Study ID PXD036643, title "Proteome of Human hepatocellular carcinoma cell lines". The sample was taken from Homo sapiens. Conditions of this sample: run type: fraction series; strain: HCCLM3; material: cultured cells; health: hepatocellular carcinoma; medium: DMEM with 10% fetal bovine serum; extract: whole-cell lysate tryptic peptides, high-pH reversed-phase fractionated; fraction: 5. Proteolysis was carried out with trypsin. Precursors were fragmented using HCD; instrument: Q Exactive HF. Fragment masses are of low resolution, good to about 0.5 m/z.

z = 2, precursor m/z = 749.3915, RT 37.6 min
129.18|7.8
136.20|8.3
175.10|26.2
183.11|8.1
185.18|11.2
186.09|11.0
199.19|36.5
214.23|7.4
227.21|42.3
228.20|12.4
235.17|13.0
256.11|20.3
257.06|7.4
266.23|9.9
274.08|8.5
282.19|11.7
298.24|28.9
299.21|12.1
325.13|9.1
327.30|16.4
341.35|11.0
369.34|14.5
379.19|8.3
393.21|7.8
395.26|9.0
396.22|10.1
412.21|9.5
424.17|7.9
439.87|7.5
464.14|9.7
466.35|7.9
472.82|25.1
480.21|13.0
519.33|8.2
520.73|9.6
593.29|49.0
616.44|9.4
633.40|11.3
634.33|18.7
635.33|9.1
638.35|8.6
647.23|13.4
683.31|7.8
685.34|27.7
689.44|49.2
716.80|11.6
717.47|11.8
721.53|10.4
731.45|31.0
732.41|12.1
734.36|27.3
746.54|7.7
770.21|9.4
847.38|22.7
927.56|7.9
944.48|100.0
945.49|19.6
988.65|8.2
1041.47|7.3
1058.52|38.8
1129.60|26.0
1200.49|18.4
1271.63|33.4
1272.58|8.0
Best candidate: ILAAANPISGHYDR
Certainty: confident, 99%
Formula: C66H104N20O20
Precursor error: -3.4 ppm
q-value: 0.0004
Protein: DNA replication licensing factor MCM6 (MCM6, Q14566)
Taxon: Homo sapiens
Termini: one end was not made by the enzyme
Residues the ladder does not order: G10-D13
Labelled peaks:
129.18|7.8 = ?
136.20|8.3 = Y immonium
175.10|26.2 = y1
183.11|8.1 = ?
185.18|11.2 = ?
186.09|11.0 = ?
199.19|36.5 = a2
214.23|7.4 = ?
227.21|42.3 = b2
228.20|12.4 = ?
235.17|13.0 = ?
256.11|20.3 = ?
257.06|7.4 = ?
266.23|9.9 = ?
274.08|8.5 = ?
282.19|11.7 = ?
298.24|28.9 = b3
299.21|12.1 = ?
325.13|9.1 = ?
327.30|16.4 = ?
341.35|11.0 = a4
369.34|14.5 = b4
379.19|8.3 = ?
393.21|7.8 = ?
395.26|9.0 = ?
396.22|10.1 = ?
412.21|9.5 = ?
424.17|7.9 = y7++
439.87|7.5 = ?
464.14|9.7 = ?
466.35|7.9 = ?
472.82|25.1 = y8++
480.21|13.0 = ?
519.33|8.2 = ?
520.73|9.6 = ?
593.29|49.0 = ?
616.44|9.4 = ?
633.40|11.3 = b7-H2O
634.33|18.7 = b7-NH3
635.33|9.1 = b7-NH3 iso1
638.35|8.6 = ?
647.23|13.4 = y5
683.31|7.8 = ?
685.34|27.7 = ?
689.44|49.2 = ?
716.80|11.6 = ?
717.47|11.8 = ?
721.53|10.4 = ?
731.45|31.0 = ?
732.41|12.1 = ?
734.36|27.3 = y6
746.54|7.7 = b8-H2O
770.21|9.4 = ?
847.38|22.7 = y7
927.56|7.9 = y8-NH3
944.48|100.0 = y8
945.49|19.6 = y8 iso1
988.65|8.2 = ?
1041.47|7.3 = y9-NH3
1058.52|38.8 = y9
1129.60|26.0 = y10
1200.49|18.4 = y11
1271.63|33.4 = y12
1272.58|8.0 = y12 iso1